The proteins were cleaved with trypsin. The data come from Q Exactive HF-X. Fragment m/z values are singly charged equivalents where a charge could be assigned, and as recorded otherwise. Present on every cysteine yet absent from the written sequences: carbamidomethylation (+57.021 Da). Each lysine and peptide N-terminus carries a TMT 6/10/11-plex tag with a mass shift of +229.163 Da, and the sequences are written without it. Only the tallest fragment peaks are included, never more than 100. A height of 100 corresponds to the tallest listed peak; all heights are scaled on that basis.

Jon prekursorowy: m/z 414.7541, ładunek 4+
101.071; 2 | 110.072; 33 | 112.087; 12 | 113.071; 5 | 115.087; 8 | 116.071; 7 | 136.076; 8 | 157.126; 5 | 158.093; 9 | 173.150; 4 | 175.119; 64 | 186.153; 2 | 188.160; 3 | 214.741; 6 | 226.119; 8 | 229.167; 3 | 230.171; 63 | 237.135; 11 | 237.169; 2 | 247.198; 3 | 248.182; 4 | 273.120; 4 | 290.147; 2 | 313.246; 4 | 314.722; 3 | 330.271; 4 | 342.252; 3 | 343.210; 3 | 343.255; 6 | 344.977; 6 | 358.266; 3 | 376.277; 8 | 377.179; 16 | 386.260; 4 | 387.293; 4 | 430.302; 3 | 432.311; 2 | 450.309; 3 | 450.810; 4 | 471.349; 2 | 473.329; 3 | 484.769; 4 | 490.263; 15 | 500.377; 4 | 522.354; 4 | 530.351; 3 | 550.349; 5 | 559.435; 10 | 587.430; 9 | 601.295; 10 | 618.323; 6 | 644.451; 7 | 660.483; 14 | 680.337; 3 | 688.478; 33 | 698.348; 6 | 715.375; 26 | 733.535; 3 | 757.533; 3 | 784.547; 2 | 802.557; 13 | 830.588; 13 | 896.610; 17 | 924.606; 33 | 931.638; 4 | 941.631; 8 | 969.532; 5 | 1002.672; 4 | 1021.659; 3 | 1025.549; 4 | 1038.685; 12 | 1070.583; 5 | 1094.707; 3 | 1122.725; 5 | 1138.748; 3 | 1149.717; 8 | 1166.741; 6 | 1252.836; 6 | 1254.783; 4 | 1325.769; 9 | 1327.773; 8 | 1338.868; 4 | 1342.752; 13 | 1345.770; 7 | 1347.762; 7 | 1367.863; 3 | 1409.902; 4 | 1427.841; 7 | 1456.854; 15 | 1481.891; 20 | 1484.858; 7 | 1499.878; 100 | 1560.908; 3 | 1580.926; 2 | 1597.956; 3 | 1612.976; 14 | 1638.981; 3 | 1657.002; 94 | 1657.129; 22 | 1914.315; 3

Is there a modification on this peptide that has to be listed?
Nope.

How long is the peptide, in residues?
Residues: 10.

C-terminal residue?
R (arginine).

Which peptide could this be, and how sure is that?
KTPRPQLSDR
How sure: almost certain, 99%
Competing matches: n/a

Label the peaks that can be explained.
175.119: y1 +R; 290.147: y2 +D; 377.179: y3 +S; 490.263: y4 +L; 618.323: y5 +Q; 715.375: y6 +P; 484.769: y8(2+) +PR; 587.430: b1 +K; 688.478: b2 +T; 941.631: b4 +PR; 1038.685: b5 +P; 1166.741: b6 +Q; 1481.891: b9 +LSD; 158.093: y1-NH3; 273.120: y2-NH3; 601.295: y5-NH3; 698.348: y6-NH3; 924.606: b4-NH3; 1021.659: b5-NH3; 1149.717: b6-NH3; 559.435: a1; 660.483: a2; 757.533: a3; 1138.748: a6; 101.071: imm Q; 112.087: imm R-NH3; 230.171: whole tag